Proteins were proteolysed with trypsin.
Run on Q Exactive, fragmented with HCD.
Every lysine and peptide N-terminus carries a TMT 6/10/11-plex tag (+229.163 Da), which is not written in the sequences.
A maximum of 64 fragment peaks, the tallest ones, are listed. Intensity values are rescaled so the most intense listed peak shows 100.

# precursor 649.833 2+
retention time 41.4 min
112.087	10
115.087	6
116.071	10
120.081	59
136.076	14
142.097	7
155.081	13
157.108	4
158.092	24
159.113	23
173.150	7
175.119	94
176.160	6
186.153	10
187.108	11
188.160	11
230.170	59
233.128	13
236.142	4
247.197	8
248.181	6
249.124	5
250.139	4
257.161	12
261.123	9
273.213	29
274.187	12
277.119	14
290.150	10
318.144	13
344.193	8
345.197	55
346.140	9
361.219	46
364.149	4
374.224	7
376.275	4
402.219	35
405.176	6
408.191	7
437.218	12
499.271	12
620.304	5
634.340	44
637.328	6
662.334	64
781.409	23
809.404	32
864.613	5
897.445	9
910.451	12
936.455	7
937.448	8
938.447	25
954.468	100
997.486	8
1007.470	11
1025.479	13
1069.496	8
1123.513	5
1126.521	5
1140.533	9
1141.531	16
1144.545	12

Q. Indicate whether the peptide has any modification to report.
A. None.

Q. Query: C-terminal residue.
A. R, that is, arginine.

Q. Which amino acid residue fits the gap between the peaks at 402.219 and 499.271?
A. The match is proline (P): gap 97.052, residue mass 97.053.

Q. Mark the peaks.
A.
y8: 954.468
y1: 175.119
b4: 662.334
immonium F: 120.081
intact tag: 230.170
b1: 345.197
y3: 361.219
a4: 634.340
b2: 402.219
b5: 809.404
b6: 938.447
y1-NH3: 158.092
internal SV-CO: 159.113
a5: 781.409
immonium Y: 136.076
internal FE: 277.119
internal GP: 155.081
internal GPY: 318.144
internal PY-CO: 233.128
b7: 1025.479
y2: 274.187
a6: 910.451
y2-NH3: 257.161
b3: 499.271
b7-H2O: 1007.470
internal SV: 187.108
immonium R-NH3: 112.087
internal PY: 261.123
y7: 897.445
internal FES-H2O: 346.140
y3-NH3: 344.193
y8-NH3: 937.448
a7: 997.486
internal PYF: 408.191
a2: 374.224
y8-H2O: 936.455
y5: 637.328
internal FE-CO: 249.124
y5-NH3: 620.304
y1-H2O: 157.108
internal FES: 364.149

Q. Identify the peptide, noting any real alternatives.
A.
1) DGPYFESVR | 0.99

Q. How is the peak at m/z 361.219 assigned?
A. The peak at m/z 361.219 belongs to y3, i.e. the last 3 residues (SVR), charge 1+.

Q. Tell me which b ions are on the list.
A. b1, b2, b3, b4, b5, b6 and b7.

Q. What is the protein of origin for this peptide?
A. folate gamma-glutamyl hydrolase (KIW84_056597, A0A9D4X0Z7, Pisum sativum), residues 119 to 127.

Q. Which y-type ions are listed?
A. y1, y2, y3, y5, y7 and y8.